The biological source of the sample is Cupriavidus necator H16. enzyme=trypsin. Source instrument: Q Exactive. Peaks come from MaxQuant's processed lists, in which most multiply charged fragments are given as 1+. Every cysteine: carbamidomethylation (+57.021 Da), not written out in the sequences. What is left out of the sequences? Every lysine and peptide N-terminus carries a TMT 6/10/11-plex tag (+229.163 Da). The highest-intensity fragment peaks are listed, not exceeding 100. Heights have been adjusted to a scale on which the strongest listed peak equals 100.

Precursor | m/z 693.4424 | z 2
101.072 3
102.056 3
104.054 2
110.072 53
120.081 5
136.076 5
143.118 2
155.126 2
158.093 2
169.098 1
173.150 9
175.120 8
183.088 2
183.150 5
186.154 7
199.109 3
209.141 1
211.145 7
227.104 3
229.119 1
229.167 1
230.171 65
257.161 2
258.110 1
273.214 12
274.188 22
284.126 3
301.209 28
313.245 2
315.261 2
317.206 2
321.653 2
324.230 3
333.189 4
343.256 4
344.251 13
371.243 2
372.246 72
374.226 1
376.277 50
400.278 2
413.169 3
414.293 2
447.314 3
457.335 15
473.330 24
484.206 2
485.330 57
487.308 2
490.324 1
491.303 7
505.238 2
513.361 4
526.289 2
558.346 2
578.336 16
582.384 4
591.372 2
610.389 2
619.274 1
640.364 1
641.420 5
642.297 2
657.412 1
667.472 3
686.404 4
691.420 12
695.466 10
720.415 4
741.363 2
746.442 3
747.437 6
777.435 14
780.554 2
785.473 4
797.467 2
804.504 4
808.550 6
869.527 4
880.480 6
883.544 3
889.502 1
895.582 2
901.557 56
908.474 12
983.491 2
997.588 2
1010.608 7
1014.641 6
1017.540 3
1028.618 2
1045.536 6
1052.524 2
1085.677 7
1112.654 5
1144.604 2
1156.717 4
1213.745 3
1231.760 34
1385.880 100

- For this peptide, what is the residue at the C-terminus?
  K, that is, lysine.

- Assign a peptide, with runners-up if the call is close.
  AALPLLSDK
Match confidence: very strong, 99%

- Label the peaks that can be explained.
  p+ = 1385.880, b2+ = 372.246, tag ion = 230.171, b3+ = 485.330, y6+ = 901.557, y1+ = 376.277, b1+ = 301.209, y3+ = 578.336, a3+ = 457.335, a2+ = 344.251, y4+ = 691.420, a1+ = 273.214, b5+ = 695.466, int(LP) = 211.145, y8+ = 1085.677, b8+ = 1010.608, y2+ = 491.303, b6+ = 808.550, y7+ = 1014.641, int(LP-CO) = 183.150, y5+ = 804.504, b4+ = 582.384, int(LPL) = 324.230, a5+ = 667.472, y6-H2O+ = 883.544, a6+ = 780.554, b7+ = 895.582, int(PLLSD) = 526.289